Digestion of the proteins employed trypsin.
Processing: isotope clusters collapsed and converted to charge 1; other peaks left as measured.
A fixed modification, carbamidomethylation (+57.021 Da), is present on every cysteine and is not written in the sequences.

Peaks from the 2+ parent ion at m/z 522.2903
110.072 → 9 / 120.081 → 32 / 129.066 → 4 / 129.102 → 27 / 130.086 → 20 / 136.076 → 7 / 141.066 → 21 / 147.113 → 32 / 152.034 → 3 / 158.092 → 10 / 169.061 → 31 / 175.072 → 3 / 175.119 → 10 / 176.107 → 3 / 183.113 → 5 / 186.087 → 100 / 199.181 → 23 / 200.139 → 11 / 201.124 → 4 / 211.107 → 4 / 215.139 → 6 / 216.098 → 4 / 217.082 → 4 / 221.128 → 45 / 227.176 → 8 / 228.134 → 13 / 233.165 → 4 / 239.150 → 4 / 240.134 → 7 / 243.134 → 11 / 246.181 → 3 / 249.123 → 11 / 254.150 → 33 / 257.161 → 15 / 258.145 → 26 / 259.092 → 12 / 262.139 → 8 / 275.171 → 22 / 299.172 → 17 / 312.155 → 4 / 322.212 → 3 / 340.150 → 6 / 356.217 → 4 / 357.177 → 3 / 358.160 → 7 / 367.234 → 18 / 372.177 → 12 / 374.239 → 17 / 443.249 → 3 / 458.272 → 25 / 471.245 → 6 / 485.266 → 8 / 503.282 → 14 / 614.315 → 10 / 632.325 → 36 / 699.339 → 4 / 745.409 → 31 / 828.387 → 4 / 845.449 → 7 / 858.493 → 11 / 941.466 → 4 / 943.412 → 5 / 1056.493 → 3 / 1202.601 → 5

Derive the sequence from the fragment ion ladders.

The uncharged mass of the precursor at m/z 522.2903 (2+) is 1042.566 Da.

y ions, from the C-terminus, starting at water plus a proton (19.018):
y1 147.113: +128.095 = K
y2 275.171: +128.058 = Q
y3 374.239: +99.068 = V
y4 503.282: +129.043 = E
y5 632.325: +129.043 = E
y6 745.409: +113.084 = L/I
y7 858.493: +113.084 = L/I
Final y -> MH+: 185.08 = a gap that could be A + N, or G + Q

Starting from a proton (1.007), the b series reads from the N-terminus:
b2 186.087: +185.080 = a gap that could be A + N, or G + Q
b3 299.172: +113.085 = L/I

That gives [185.080]LLEEVQK; these steps do not settle the rest. Each L may be isoleucine.

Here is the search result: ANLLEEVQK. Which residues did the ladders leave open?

AN weighs 185.080, for the gap of 185.080.
The whole peptide comes to 1042.566 Da, against 1042.566 measured.

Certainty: secure
Peak labels: y(1)-H2O+ (129.102), y(1)-NH3+ (130.086), y(1)+ (147.113), a(2)+ (158.092), b(2)-NH3+ (169.061), b(2)+ (186.087), internal LL-CO (199.181), internal NL-CO (200.139), internal LE-CO (215.139), internal LL (227.176), internal NL (228.134), internal LE (243.134), y(2)-H2O+ (257.161), y(2)-NH3+ (258.145), internal EE (259.092), y(2)+ (275.171), b(3)+ (299.172), internal EEV-H2O (340.150), internal LLE (356.217), internal EVQ (357.177), internal EEV (358.160), internal LEE (372.177), y(3)+ (374.239), internal LEEV (471.245), y(4)+ (503.282), y(5)-H2O+ (614.315), y(5)+ (632.325), y(6)+ (745.409), y(7)+ (858.493)